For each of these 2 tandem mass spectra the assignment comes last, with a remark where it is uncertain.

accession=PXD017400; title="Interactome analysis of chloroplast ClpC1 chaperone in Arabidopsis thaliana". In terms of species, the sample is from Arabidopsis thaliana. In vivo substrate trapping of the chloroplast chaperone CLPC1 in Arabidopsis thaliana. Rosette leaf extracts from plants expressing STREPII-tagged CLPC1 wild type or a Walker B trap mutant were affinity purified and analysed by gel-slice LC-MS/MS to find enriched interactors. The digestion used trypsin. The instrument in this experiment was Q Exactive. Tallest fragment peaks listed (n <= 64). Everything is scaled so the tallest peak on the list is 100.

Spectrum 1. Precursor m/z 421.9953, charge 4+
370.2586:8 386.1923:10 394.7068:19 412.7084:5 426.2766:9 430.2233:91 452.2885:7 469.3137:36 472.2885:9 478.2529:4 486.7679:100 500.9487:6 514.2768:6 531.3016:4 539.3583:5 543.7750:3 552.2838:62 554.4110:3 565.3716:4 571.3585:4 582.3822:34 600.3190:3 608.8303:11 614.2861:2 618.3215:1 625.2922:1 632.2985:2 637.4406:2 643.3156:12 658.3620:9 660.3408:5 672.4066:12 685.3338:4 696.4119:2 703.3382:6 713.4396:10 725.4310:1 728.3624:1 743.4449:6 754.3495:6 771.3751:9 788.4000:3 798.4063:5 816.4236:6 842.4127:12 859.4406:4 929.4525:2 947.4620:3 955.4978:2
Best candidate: AIK(+57.02)VIMLAQEEARR, probability 45% or (+57.02)-AIKVIMLAQEEARR, probability 40%
The site of the modification is ambiguous.
Protein's organism: Arabidopsis thaliana; Neutral mass: 1683.952 Da
What each peak is (first sequence):
386.1923 → y_6-NH3++
394.7068 → y_6++
430.2233 → y_7++
452.2885 → b_4-NH3+
469.3137 → b_4+
478.2529 → y_8-NH3++
486.7679 → y_8++
500.9487 → y_12+++
514.2768 → y_4-NH3+
531.3016 → y_4+
543.7750 → y_9-NH3++
552.2838 → y_9++
565.3716 → b_5-NH3+
600.3190 → y_10-NH3++
608.8303 → y_10++
643.3156 → y_5-NH3+
658.3620 → y_11++
660.3408 → y_5+
696.4119 → b_6-NH3+
713.4396 → b_6+
771.3751 → y_6-NH3+
788.4000 → y_6+
842.4127 → y_7-NH3+
859.4406 → y_7+
955.4978 → y_8-NH3+

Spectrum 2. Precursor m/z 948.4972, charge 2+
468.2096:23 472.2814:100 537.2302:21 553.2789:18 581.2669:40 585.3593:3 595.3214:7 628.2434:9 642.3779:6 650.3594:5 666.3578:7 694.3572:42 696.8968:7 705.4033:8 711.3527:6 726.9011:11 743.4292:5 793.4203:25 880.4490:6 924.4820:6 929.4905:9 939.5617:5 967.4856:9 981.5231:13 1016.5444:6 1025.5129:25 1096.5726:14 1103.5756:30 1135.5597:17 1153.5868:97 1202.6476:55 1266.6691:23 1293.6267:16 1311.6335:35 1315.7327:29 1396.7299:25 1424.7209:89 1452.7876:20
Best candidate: SDIQHIVSSWTGIPVEK, probability 99%
Calculated mass: 1894.9789 Da; Intensity explained: 66%; Bond coverage: 10 of 16; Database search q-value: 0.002; Protein's organism: Arabidopsis thaliana; Neutral mass: 1894.980 Da; Termini: one end was not made by the enzyme; Order not shown by the fragments: S1-Q4, P14-K17
What each peak is:
472.2814 → y_4+
581.2669 → b_5+
585.3593 → y_5+
642.3779 → y_6+
666.3578 → a_6+
694.3572 → b_6+
726.9011 → y_13++
743.4292 → y_7+
793.4203 → b_7+
880.4490 → b_8+
967.4856 → b_9+
1016.5444 → y_9+
1103.5756 → y_10+
1135.5597 → b_10-H2O+
1202.6476 → y_11+
1293.6267 → b_12-H2O+
1311.6335 → b_12+
1315.7327 → y_12+
1396.7299 → a_13+
1424.7209 → b_13+
1452.7876 → y_13+